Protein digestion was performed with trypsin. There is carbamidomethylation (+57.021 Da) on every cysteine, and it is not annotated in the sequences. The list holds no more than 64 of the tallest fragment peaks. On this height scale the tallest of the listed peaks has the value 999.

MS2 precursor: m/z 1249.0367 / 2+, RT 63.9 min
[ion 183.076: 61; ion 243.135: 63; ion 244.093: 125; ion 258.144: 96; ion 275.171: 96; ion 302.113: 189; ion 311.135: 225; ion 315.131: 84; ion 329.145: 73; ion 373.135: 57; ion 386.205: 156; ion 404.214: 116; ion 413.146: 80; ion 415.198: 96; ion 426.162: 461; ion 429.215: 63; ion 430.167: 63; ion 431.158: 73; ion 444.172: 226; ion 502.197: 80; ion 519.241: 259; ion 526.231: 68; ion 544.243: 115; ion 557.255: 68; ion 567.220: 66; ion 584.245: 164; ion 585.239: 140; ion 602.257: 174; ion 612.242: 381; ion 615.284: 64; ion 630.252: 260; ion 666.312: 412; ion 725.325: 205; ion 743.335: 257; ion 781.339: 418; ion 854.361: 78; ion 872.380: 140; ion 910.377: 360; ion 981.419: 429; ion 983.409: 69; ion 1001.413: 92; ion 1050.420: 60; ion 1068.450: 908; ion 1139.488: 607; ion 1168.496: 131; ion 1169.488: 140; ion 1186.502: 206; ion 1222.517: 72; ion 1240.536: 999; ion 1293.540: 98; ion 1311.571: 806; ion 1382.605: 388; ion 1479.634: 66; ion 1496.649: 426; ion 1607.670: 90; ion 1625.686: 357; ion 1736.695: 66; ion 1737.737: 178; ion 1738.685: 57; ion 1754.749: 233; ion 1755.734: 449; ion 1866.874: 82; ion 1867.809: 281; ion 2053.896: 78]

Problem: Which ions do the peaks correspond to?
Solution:
ion	m/z
y2	275.171
y3	404.214
y4	519.241
y5	666.312
y6	781.339
y7	910.377
y8	981.419
y9	1068.450
y10	1139.488
y11	1240.536
y12	1311.571
y13	1382.605
y14	1496.649
y15	1625.686
y16	1754.749
y17	1867.809
y18	2053.896
b3	329.145
b4	444.172
b5	630.252
b6	743.335
b7	872.380
b8	1001.413
b10	1186.502
y2-17	258.144
y3-18	386.205
y11-18	1222.517
y14-17	1479.634
y15-18	1607.670
b2-18	183.076
b3-18	311.135
b4-18	426.162
b5-18	612.242
b6-18	725.325
b7-18	854.361
b8-18	983.409
b10-18	1168.496
a5	602.257
int. LE	243.135
int. QD	244.093
int. DW	302.113
int. AQD	315.131
int. EEN	373.135
int. DWL	415.198
int. WLE	429.215
int. DWLE	544.243

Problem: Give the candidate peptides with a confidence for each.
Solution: EAQDWLEENAATASAEDFDEQK [very high]